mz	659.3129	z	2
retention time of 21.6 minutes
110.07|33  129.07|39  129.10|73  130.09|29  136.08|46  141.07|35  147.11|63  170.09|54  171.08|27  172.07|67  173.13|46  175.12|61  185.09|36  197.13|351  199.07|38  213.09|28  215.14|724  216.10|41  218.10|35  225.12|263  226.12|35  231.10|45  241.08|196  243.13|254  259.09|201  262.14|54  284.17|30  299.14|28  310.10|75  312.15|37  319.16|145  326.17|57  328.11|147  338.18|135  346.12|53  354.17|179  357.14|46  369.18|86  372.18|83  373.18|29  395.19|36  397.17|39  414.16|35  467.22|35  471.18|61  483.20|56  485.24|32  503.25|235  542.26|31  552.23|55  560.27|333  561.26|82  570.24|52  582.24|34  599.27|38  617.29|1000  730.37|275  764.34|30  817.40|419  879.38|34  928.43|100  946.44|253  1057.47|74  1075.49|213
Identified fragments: 147.11 -> y1 +K, 262.14 -> y2 +D, 319.16 -> y3 +G, 503.25 -> y5 +PS, 560.27 -> y6 +G, 617.29 -> y7 +G, 730.37 -> y8 +L, 817.40 -> y9 +S, 946.44 -> y10 +E, 1075.49 -> y11 +E, 243.13 -> b2 +EL, 372.18 -> b3 +E, 129.10 -> y1-H2O, 130.09 -> y1-NH3, 485.24 -> y5-H2O, 542.26 -> y6-H2O, 599.27 -> y7-H2O, 928.43 -> y10-H2O, 225.12 -> b2-H2O, 354.17 -> b3-H2O, 483.20 -> b4-H2O, 570.24 -> b5-H2O, 215.14 -> a2, 185.09 -> int(PS), 231.10 -> int(EE-CO), 241.08 -> int(EE-H2O), 259.09 -> int(EE), 299.14 -> int(GGPS), 328.11 -> int(EES-H2O), 346.12 -> int(EES), 357.14 -> int(PSGD)
Ranking:
#1 ELEESLGGPSGDK	high
Calculated monoisotopic mass: 1316.6096 Da
Matched intensity: 75%
Cleavages seen: 10 of 12
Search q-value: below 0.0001
Neutral mass: 1316.611 Da

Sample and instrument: The protease here was trypsin. Instrument: Q Exactive, HCD.